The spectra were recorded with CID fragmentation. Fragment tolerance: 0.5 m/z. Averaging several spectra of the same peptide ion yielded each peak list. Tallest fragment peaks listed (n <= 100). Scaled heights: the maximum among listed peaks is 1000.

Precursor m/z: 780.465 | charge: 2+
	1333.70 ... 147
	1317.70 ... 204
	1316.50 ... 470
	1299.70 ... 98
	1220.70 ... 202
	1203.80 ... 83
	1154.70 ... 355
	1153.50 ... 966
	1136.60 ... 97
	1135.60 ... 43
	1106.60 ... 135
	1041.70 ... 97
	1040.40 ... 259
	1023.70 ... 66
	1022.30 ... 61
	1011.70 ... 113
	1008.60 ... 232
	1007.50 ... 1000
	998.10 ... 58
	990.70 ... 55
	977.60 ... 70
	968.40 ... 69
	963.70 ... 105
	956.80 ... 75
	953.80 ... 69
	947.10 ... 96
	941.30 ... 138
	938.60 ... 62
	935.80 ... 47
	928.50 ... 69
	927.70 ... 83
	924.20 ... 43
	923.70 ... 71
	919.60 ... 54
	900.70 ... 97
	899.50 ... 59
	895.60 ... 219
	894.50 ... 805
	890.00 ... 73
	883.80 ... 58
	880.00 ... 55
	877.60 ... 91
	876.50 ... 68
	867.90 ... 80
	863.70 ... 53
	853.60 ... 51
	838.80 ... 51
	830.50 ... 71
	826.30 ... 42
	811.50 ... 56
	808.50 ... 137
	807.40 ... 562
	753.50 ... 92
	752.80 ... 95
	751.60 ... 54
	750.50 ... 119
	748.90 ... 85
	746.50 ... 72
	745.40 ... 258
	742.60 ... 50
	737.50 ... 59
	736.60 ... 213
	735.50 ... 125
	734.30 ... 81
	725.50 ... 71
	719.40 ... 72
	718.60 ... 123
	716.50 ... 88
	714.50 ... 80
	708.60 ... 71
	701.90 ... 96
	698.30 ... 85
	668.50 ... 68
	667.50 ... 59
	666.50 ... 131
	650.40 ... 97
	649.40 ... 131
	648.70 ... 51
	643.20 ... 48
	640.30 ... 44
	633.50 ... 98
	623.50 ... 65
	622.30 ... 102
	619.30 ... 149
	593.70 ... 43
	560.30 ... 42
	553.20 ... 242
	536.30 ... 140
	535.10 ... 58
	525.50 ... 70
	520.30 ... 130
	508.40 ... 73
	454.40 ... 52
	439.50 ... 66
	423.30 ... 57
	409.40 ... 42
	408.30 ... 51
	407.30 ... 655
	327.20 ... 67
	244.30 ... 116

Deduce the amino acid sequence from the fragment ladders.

The precursor appears at m/z 780.465 with charge 2+; its neutral mass is 1558.915 Da.

y ladder, starting at 19.018 for water plus a proton, read from the C-terminus:
y2 244.30: +225.28 = a gap that fits K/Q + P (order open)
y3 407.30: +163.00 = Y
y4 520.30: +113.00 = L/I
y5 619.30: +99.00 = V
y6 750.50: +131.20 = M
y7 807.40: +56.90 = G
y8 894.50: +87.10 = S
y9 1007.50: +113.00 = L/I
y10 1106.60: +99.10 = V
y11 1220.70: +114.10 = N
y12 1333.70: +113.00 = L/I
Delta mass, final y ion to intact peptide (MH+): 226.22 = a gap that fits E + P, or L/I + L/I (order open)

b series, read from the N-terminus, beginning at a proton (1.007):
b ion 454.40: +453.39 = a stretch that the mass alone does not identify
b ion 553.20: +98.80 = V
b ion 666.50: +113.30 = L/I
b ion 753.50: +87.00 = S
b ion 941.30: +187.80 = a gap that fits G + M, or S + T (order open)
b ion 1040.40: +99.10 = V
b ion 1153.50: +113.10 = L/I
b ion 1316.50: +163.00 = Y
Last b ion to whole peptide (MH+, less water): 225.41 = a gap that fits K/Q + P (order open)

Partial sequence: {226.22}LNVLSGMVLY{225.28}. L = Leu or Ile.

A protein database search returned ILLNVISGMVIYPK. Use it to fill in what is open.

226.22 Da is IL, whose residues add up to 226.168.
225.28 Da is PK, whose residues add up to 225.148.
The peptide's calculated mass is 1558.916 Da.

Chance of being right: 0.99
Annotation:
- y2, 244.30
- y3, 407.30
- y3 M+1, 408.30
- b4, 454.40
- y4, 520.30
- b5-NH3, 536.30
- b5, 553.20
- y5, 619.30
- b6-NH3, 649.40
- b6, 666.50
- b7-H2O, 735.50
- y6, 750.50
- y6 M+1, 751.60
- b7, 753.50
- y7, 807.40
- y7 M+1, 808.50
- y8-H2O, 876.50
- y8, 894.50
- y8 M+1, 895.60
- b9, 941.30
- y9, 1007.50
- y9 M+1, 1008.60
- b10, 1040.40
- y10, 1106.60
- b11-H2O, 1135.60
- b11-NH3, 1136.60
- b11, 1153.50
- b11 M+1, 1154.70
- y11, 1220.70
- b12-NH3, 1299.70
- b12, 1316.50
- b12 M+1, 1317.70
- y12, 1333.70